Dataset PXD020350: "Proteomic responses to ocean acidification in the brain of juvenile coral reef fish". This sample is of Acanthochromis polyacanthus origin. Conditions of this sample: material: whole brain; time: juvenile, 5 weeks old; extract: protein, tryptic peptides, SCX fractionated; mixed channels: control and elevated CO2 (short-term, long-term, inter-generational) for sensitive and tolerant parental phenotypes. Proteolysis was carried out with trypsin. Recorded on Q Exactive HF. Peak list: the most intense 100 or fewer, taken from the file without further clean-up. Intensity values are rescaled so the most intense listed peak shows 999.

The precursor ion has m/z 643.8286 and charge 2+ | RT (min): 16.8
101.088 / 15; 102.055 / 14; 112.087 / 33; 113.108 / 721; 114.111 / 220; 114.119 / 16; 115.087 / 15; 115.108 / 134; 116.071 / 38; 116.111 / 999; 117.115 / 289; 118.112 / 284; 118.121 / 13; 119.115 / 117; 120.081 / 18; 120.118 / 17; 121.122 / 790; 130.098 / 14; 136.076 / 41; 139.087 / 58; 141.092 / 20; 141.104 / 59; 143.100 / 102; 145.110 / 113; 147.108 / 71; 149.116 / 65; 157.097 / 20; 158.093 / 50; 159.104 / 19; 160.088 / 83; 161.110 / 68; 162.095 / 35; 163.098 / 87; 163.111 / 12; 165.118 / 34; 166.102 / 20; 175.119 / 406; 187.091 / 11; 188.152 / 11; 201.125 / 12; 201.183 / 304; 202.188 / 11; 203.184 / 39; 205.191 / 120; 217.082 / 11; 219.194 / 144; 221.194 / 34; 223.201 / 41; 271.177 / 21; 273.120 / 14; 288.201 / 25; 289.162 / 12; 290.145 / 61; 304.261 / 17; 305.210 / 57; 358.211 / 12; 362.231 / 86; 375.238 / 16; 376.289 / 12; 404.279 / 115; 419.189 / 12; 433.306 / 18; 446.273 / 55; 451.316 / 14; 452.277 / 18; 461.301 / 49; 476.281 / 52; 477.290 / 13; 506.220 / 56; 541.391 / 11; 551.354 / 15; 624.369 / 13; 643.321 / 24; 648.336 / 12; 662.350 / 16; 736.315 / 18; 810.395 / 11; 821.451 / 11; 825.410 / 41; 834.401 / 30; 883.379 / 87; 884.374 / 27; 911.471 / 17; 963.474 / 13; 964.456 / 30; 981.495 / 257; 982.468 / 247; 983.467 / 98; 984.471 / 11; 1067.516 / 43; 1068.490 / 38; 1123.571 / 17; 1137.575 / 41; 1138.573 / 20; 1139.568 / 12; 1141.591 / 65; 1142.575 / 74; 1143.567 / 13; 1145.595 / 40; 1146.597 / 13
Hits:
#1 (itraq8)-VFTESEDR (99%)
Modifications: an iTRAQ 8-plex tag on the N-terminus
Precursor error: -2.4 ppm
Residues the ladder does not order: T3-E4
Explained peaks: imm E 102.055, imm R-NH3 112.087, reporter 113.108, reporter 114.111, reporter 114.119, reporter 115.108, reporter 116.111, reporter 117.115, reporter 118.112, reporter 118.121, reporter 119.115, reporter 120.118, reporter 121.122, y1-NH3+ 158.093, y1+ 175.119, y2-NH3+ 273.120, y2+ 290.145, whole tag 305.210, a1+ 376.289, b1+ 404.279, y3+ 419.189, y4+ 506.220, b2+ 551.354, y6+ 736.315, y7+ 883.379
Further peaks fit a co-eluting peptide: (itraq8)-GVYSEASLR [z=2] - y2+ 288.201, y3+ 375.238, y4+ 446.273, b2+ 461.301, b3+ 624.369, y6+ 662.350, y7+ 825.410